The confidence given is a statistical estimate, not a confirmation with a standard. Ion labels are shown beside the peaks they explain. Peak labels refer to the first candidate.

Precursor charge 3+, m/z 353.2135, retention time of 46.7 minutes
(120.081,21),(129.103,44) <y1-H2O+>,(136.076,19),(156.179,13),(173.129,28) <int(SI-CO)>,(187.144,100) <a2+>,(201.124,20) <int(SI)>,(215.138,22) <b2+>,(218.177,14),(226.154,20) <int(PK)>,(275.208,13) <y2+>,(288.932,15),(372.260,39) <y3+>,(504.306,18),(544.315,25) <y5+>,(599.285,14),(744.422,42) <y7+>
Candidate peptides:
1. TIVSIGDPKK (99%)
Precursor error: +0.7 ppm
Intensity explained: 76%
Species: Mus musculus

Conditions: Sample: Mus musculus. Proteins were cut into peptides with trypsin. MS instrument: Orbitrap Exploris 480 | fragmentation: HCD.